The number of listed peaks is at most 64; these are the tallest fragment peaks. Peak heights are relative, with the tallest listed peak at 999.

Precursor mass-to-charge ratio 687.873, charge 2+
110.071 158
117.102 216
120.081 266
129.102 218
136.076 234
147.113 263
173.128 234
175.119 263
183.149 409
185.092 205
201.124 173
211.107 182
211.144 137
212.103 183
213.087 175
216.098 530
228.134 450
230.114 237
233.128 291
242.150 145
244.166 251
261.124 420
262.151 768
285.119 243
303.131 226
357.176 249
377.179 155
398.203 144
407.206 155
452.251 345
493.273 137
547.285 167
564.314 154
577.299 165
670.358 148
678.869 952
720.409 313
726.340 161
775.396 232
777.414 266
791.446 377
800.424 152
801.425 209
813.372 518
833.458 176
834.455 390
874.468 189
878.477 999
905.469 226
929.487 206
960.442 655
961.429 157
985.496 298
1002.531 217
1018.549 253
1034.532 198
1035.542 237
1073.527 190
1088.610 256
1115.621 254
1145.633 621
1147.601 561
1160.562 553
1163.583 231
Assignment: VQELQSLGFEPK
Confidence in the match: probable, 90%
Modified residues: none | Molecular formula: C62H99N15O20 | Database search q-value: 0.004 | Source protein: RBR-type E3 ubiquitin transferase (Rnf31, E9PU29) | Residues: 570-581 | Organism: Rattus norvegicus | Precursor neutral mass: 1373.731 Da
Ions assigned: 147.113 is y1 | 244.166 is y2 | 577.299 is y5 | 777.414 is y7 | 905.469 is y8 | 1018.549 is y9 | 1147.601 is y10 | 228.134 is b2 | 357.176 is b3 | 1002.531 is b9 | 129.102 is y1-H2O | 211.107 is b2-NH3 | 452.251 is b4-H2O | 985.496 is b9-NH3 | 678.869 is precursor-H2O++ | 120.081 is immonium F
Probable second peptide in the scan: QTGPISATLVMTR (2+), giving 175.119 is y1 | 230.114 is b2 | 407.206 is y3 | 720.409 is y6 | 791.446 is y7 | 878.477 is y8 | 1088.610 is y10 | 1145.633 is y11

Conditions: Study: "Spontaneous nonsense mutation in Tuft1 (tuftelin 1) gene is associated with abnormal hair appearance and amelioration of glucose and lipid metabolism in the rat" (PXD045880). Sample: Rattus norvegicus. Recorded for this sample: strain: BXH6 recombinant inbred; material: liver; genotype: wild type. Protease used: trypsin. The spectra come from Orbitrap Exploris 480, and fragmentation was by HCD.